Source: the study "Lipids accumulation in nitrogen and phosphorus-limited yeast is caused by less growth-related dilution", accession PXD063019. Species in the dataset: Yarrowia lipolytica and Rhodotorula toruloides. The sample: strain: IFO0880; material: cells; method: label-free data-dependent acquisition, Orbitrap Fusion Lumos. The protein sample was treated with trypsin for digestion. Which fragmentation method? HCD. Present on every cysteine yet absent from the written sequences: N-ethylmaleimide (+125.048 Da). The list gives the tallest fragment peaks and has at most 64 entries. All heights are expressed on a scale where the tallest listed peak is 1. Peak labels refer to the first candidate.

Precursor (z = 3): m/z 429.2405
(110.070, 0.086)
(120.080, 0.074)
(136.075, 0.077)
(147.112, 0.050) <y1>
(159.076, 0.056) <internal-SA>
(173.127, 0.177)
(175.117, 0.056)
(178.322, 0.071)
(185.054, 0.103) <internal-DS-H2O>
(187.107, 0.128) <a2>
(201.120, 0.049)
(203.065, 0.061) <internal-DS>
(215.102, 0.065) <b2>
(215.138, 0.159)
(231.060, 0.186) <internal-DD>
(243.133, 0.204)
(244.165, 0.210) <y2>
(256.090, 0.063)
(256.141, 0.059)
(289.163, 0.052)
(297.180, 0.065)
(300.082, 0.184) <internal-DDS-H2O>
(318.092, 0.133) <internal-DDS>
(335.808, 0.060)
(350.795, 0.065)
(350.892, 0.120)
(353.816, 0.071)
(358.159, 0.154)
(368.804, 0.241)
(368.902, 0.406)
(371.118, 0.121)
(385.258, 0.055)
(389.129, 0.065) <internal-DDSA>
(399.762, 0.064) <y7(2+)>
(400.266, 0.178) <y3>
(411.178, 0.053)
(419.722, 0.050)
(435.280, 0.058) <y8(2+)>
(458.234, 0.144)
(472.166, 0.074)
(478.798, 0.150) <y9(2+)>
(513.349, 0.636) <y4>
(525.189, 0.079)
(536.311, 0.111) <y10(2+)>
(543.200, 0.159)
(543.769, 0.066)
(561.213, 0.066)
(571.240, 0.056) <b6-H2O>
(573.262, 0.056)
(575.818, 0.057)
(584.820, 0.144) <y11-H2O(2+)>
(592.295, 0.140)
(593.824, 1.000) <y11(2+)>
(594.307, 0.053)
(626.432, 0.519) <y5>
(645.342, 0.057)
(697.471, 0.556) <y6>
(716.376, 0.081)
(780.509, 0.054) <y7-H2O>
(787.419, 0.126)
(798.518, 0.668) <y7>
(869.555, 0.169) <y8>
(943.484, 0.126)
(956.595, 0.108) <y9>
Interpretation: VDDSATAILRPK (confidence 99%)
Mods: none; Formula: C55H96N16O19; Calculated monoisotopic mass: 1284.7038 Da; Mass error: -3.2 ppm; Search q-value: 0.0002